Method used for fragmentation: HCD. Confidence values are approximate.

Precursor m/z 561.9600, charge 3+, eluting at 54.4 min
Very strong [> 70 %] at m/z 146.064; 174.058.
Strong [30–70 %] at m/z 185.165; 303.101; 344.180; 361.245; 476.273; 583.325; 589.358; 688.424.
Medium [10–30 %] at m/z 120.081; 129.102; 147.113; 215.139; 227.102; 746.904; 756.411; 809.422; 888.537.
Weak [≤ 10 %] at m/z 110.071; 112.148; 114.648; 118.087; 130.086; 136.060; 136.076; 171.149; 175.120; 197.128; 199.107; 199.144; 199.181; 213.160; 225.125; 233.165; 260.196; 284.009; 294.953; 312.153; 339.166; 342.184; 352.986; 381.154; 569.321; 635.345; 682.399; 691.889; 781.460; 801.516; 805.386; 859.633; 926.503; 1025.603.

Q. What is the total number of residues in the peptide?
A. The peptide is 14 residues long.

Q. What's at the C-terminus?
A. K, lysine.

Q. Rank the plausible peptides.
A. [+42.0106]-MELNEHSLVIDTLK (prob. 0.99)

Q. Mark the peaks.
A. 147.113 = y1, 260.196 = y2, 361.245 = y3, 476.273 = y4, 589.358 = y5, 688.424 = y6, 801.516 = y7, 888.537 = y8, 1025.603 = y9, 174.058 = b1, 303.101 = b2, 129.102 = y1-18, 130.086 = y1-17, 569.321 = y10-17^2, 746.904 = y13-18^2, 146.064 = a1, 185.165 = LV-28 internal, 197.128 = TL-18 internal, 213.160 = LV internal, 215.139 = TL internal, 381.154 = NEH internal, 110.071 = imm(H)

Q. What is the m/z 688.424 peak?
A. What appears at m/z 688.424 is y6, namely the last 6 residues (VIDTLK), charge 1+.

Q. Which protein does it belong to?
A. Prefoldin subunit 2 (PFDN2, Q9UHV9), residues 49 to 62.